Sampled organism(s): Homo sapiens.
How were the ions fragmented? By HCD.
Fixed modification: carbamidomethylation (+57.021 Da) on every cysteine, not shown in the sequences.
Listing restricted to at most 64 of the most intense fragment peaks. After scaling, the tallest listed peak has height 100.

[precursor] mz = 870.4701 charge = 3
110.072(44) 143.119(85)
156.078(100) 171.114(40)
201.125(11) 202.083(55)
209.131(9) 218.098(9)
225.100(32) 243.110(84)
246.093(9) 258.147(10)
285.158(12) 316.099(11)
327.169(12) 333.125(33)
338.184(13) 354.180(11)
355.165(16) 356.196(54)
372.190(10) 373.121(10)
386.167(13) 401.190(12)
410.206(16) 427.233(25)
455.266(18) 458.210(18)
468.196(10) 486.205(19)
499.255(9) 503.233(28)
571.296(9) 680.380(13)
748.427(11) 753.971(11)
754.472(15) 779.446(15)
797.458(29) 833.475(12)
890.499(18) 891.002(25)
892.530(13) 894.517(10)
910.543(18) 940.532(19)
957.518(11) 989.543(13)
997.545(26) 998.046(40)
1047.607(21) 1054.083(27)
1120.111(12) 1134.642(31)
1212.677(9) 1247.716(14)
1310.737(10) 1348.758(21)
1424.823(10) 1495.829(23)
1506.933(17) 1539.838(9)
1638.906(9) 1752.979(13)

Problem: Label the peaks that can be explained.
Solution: 156.078 = y(1) +H; 243.110 = y(2) +S; 356.196 = y(3) +L; 455.266 = y(4) +V; 797.458 = y(7) +TQL; 910.543 = y(8) +I; 1047.607 = y(9) +H; 1134.642 = y(10) +S; 1247.716 = y(11) +L; 1348.758 = y(12) +T; 1495.829 = y(13) +F; 748.427 = y(13)(2+); 833.475 = y(15)(2+) +GL; 890.499 = y(16)(2+) +N; 997.545 = y(18)(2+) +DV; 1054.083 = y(19)(2+) +L; 171.114 = b(2) +GI; 258.147 = b(3) +S; 372.190 = b(4) +N; 503.233 = b(5) +M; 225.100 = y(2)-18; 338.184 = y(3)-18; 779.446 = y(7)-18; 892.530 = y(8)-18; 354.180 = b(4)-18; 355.165 = b(4)-17; 486.205 = b(5)-17; 143.119 = a(2); 201.125 = internal IS; 202.083 = internal SN; 218.098 = internal NM-28; 246.093 = internal NM; 285.158 = internal NGL; 333.125 = internal SNM; 386.167 = internal DVNG; 110.072 = imm(H); 891.002 = y(16)(2+) iso1; 998.046 = y(18)(2+) iso1

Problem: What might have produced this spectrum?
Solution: GISNMLDVNGLFTLSHITQLVLSH
How sure: 99%
Other contenders: none found

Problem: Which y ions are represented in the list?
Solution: y1, y2, y3, y4, y7, y8, y9, y10, y11, y12, y13, y15, y16, y18 and y19.

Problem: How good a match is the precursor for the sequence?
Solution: Compared with the calculated m/z (870.4634), the error amounts to +7.7 ppm.

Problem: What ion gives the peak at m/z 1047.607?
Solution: m/z 1047.607 is identified as y(9), representing the last 9 residues (HITQLVLSH), charge 1+.

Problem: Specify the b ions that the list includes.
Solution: b2, b3, b4 and b5.